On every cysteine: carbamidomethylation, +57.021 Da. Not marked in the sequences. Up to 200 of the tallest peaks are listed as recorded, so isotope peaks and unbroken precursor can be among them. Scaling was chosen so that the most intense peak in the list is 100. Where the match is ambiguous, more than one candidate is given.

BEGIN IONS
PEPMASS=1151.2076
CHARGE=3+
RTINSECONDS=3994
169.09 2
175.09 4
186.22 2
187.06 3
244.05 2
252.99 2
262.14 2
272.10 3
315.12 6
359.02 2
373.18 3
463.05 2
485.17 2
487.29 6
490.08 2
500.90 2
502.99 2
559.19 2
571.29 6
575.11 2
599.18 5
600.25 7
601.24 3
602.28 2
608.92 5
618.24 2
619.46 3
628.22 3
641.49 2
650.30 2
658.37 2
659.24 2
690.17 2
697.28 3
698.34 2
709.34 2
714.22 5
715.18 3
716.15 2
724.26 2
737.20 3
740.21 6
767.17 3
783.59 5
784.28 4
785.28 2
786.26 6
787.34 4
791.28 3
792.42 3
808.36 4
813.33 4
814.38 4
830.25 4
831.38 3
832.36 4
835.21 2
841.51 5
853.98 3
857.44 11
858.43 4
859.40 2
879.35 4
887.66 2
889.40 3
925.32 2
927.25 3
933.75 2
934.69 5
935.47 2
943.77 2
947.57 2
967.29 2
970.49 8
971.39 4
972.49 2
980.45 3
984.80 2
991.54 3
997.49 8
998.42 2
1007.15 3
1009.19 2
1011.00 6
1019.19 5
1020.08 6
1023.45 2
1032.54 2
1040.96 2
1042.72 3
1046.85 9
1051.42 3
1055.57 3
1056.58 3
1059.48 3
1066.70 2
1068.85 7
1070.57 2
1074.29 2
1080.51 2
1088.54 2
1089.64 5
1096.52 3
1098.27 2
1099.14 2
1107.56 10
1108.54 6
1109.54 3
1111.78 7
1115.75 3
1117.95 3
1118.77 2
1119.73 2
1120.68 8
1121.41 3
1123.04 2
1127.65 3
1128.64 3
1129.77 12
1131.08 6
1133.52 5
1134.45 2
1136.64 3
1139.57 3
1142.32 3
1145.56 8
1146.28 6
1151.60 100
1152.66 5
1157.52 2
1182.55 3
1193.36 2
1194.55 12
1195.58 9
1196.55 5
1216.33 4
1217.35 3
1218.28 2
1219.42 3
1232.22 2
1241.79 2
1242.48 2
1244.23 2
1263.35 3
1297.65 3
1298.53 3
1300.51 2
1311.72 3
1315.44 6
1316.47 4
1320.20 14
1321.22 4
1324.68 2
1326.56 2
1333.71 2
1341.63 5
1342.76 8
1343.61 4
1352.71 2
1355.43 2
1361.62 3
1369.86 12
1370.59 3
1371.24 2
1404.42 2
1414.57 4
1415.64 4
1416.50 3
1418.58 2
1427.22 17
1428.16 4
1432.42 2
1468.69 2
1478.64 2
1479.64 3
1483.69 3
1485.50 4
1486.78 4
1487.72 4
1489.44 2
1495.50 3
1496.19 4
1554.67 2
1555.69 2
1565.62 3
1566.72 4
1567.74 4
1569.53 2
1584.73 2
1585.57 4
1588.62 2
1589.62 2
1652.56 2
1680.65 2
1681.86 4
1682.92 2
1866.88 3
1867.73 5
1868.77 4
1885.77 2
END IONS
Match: none found

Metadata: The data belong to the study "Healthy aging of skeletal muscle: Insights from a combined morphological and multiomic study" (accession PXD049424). The sample was taken from Homo sapiens. Conditions of this sample: material: skeletal muscle biopsy; clinical group: healthy (no neuromuscular disorder); extract: whole tissue protein lysate, tryptic digest. The protein sample was treated with trypsin for digestion. Instrument = Orbitrap Fusion Lumos; fragmentation = HCD. Fragment masses are of low resolution, good to about 0.5 m/z.